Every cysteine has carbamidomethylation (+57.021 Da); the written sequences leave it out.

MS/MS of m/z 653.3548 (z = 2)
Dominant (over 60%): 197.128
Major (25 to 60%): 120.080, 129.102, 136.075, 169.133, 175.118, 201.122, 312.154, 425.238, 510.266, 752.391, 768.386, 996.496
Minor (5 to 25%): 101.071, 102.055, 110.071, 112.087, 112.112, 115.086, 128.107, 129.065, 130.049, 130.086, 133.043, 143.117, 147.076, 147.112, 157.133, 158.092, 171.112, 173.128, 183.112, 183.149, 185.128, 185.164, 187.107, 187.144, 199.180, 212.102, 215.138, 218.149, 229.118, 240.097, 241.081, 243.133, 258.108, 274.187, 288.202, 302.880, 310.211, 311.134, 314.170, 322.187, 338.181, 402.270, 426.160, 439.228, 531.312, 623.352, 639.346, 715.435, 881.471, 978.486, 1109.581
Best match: [Delta:H(2)C(2)]-LGLDVEITTYR (prob. 0.85); or something else (prob. 0.15)
PTMs: an acetaldehyde adduct on the N-terminus | Calculated monoisotopic mass: 1304.6976 Da | Precursor mass error: -2.0 ppm | Explained intensity: 41% | Precursor neutral mass: 1304.695 Da
Ion assignments: [(197.128, "b2"), (169.133, "a2"), (425.238, "b4"), (175.118, "y1"), (136.075, "immonium Y"), (996.496, "y8"), (881.471, "y7"), (102.055, "immonium E"), (1109.581, "y9"), (112.112, "a1"), (310.211, "b3"), (158.092, "y1-NH3"), (338.181, "y2"), (978.486, "y8-H2O"), (439.228, "y3"), (112.087, "immonium R-NH3")]

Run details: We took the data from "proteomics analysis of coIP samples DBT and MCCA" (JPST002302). The sample was prepared from Mus musculus. Sample conditions: genotype: wild type; treatment: anti-MCCA antibody pull-down. Enzyme: trypsin. Run on Q Exactive, fragmented with HCD.